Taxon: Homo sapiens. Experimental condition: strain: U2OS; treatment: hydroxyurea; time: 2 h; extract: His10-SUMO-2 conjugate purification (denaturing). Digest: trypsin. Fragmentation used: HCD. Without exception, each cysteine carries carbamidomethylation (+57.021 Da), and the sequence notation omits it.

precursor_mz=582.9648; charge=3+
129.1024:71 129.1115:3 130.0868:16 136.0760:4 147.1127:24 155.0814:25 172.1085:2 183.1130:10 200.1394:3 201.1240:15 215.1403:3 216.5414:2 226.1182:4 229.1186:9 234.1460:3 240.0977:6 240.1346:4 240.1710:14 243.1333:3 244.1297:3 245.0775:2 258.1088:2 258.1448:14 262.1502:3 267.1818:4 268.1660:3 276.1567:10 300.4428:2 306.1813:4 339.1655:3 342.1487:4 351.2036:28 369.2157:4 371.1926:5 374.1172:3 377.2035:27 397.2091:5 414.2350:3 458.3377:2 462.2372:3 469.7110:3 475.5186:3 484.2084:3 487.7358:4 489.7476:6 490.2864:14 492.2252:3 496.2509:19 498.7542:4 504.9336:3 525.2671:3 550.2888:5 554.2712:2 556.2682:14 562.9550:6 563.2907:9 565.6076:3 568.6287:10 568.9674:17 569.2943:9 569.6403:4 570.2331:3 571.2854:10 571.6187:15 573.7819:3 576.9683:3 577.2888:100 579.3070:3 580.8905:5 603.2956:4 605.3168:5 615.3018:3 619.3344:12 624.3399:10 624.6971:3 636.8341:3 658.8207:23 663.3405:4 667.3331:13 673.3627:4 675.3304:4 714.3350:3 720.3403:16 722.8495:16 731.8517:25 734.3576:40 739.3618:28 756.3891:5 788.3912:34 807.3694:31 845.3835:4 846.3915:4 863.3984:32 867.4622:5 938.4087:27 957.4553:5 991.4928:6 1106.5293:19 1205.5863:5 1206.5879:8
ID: (+43.01)-KIEQVDKEDEITEK (99%)
PTMs: carbamylation on the N-terminus; Formula: C73H123N19O30; Calculated mass: 1745.8683 Da; Matched intensity: 62%; Protein match: Nucleolar protein 58 (NOP58, Q9Y2X3); Position in protein: 444-457; Order not fixed by the main ion series: none
Fragment annotation: parent-NH3 3+ at 577.2888 | y1-H2O at 129.1024 | y6 at 734.3576 | y13 2+ at 788.3912 | y7 at 863.3984 | b6-NH3 at 739.3618 | y3 at 377.2035 | y12 2+ at 731.8517 | y1 at 147.1127 | y11-NH3 2+ at 658.8207 | y9 at 1106.5293 | y8 2+ at 496.2509 | y12-H2O 2+ at 722.8495 | y1-NH3 at 130.0868 | y2-H2O at 258.1448 | y4 at 490.2864 | b9-NH3 2+ at 556.2682 | y11 2+ at 667.3331 | y5 at 619.3344 | b5-NH3 at 624.3399 | y2 at 276.1567 | y8 at 991.4928 | internal-EQ-H2O at 240.0977 | internal-IEQ at 371.1926 | b6 at 756.3891 | y10 at 1205.5863 | b7-NH3 at 867.4622 | b3-NH3 at 397.2091 | y8-NH3 2+ at 487.7358 | b8-NH3 2+ at 498.7542 | b2-H2O at 267.1818 | y7-H2O at 845.3835 | y10 2+ at 603.2956 | internal-IE at 243.1333 | internal-IT at 215.1403 | b3 at 414.2350 | b4-NH3 at 525.2671 | internal-DK at 244.1297 | parent-H2O 3+ at 576.9683 | internal-EDE at 374.1172 | b2-NH3 at 268.1660 | internal-EQ at 258.1088 | b1 at 172.1085 | internal-ED at 245.0775